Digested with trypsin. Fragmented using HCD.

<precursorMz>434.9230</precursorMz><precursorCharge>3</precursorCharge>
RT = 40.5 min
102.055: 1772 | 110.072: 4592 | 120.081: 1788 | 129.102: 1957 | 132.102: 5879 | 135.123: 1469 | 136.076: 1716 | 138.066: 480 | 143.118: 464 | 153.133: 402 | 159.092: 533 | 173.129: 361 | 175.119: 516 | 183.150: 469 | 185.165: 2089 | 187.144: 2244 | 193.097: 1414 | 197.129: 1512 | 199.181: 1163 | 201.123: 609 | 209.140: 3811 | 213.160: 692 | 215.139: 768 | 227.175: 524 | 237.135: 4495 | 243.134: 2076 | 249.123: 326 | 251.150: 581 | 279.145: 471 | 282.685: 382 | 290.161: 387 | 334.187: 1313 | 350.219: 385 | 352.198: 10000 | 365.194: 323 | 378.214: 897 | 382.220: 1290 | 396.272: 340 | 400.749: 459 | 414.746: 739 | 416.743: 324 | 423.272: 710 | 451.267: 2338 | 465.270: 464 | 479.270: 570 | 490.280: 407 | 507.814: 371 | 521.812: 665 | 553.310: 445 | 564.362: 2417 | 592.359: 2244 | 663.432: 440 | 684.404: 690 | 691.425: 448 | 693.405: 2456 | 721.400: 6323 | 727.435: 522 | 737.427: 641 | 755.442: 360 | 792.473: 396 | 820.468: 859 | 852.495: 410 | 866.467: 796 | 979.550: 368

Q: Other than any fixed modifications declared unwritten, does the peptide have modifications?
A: No, none.

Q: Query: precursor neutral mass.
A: 1301.747 Da, obtained as 3 × (m/z − 1.00728).

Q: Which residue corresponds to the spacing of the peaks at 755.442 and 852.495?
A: Subtraction gives 97.053, which matches the residue mass of proline (P) (97.053).

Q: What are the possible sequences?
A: TIHVPAGRPIEL (99%)

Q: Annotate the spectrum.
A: {"b3": 352.20, "y1": 132.10, "imm(H)": 110.07, "HV internal": 237.14, "HV-CO internal": 209.14, "b4": 451.27, "a2": 187.14, "PAGRPI internal": 592.36, "y2-H2O": 243.13, "imm(E)": 102.06, "b2-H2O": 197.13, "b3-H2O": 334.19, "PAGR internal": 382.22, "b2": 215.14, "a4": 423.27, "y6": 684.40, "b10++": 521.81, "y7-H2O": 737.43, "IH internal": 251.15, "PAGRP internal": 479.27, "b9++": 465.27, "y8": 852.50, "IHV internal": 350.22, "y7": 755.44, "b8++": 416.74}